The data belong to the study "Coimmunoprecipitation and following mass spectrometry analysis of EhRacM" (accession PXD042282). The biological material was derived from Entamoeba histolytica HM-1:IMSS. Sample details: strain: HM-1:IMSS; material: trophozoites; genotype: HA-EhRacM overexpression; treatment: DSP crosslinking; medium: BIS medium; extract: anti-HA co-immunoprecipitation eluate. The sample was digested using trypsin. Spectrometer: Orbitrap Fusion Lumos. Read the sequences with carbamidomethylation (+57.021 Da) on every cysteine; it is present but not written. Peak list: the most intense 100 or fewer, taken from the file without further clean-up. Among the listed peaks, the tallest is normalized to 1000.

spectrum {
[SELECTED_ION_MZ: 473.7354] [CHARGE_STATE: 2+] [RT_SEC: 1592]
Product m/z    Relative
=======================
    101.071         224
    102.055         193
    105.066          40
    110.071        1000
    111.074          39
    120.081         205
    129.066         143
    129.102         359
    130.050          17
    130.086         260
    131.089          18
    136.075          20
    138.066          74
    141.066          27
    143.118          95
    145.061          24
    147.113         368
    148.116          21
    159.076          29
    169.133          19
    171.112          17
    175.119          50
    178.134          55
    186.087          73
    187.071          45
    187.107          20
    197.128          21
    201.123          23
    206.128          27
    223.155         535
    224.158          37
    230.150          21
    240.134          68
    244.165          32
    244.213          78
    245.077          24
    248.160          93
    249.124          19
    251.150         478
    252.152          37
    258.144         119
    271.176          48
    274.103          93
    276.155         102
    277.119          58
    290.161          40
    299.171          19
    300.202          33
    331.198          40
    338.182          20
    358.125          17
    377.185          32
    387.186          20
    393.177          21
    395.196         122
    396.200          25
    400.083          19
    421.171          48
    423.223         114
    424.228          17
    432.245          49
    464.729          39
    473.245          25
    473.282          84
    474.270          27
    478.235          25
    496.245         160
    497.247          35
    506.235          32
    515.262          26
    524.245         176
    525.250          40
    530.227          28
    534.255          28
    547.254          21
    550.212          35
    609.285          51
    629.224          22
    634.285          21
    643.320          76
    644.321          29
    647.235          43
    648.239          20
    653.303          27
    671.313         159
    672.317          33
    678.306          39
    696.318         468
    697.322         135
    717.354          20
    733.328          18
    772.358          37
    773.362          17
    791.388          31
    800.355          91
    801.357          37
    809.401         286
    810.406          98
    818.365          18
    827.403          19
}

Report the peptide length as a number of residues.
It has 8 residues.

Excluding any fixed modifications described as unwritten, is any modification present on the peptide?
No modification to report.

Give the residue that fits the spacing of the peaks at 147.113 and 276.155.
The observed gap, 129.042, agrees with the residue mass of glutamate (E), 129.043.

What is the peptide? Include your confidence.
HLSGEFEK (confidence 0.99)

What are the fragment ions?
102.055 [E immonium] | 110.071 [H immonium] | 111.074 [H immonium isotope] | 120.081 [F immonium] | 129.102 [y1-18] | 130.086 [y1-17] | 131.089 [y1-17 isotope] | 145.061 [internal SG] | 147.113 [y1] | 148.116 [y1 isotope] | 159.076 [internal GE-28] | 187.071 [internal GE] | 201.123 [internal LS] | 223.155 [a2] | 224.158 [a2 isotope] | 249.124 [internal EF-28] | 251.150 [b2] | 252.152 [b2 isotope] | 258.144 [y2-18] | 274.103 [internal SGE] | 276.155 [y2] | 277.119 [internal EF] | 338.182 [b3] | 387.186 [internal LSGE] | 421.171 [internal SGEF] | 423.223 [y3] | 424.228 [y3 isotope] | 464.729 [prec-18^2+] | 506.235 [b5-18] | 524.245 [b5] | 525.250 [b5 isotope] | 534.255 [y4-18] | 609.285 [y5] | 643.320 [a6] | 644.321 [a6 isotope] | 653.303 [b6-18] | 671.313 [b6] | 672.317 [b6 isotope] | 678.306 [y6-18] | 696.318 [y6] | 697.322 [y6 isotope] | 772.358 [a7] | 773.362 [a7 isotope] | 791.388 [y7-18] | 800.355 [b7] | 801.357 [b7 isotope] | 809.401 [y7] | 810.406 [y7 isotope]

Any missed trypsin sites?
No, none.

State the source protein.
GTP-binding nuclear protein (EHI_148190, C4LSY9), residues 29 to 36.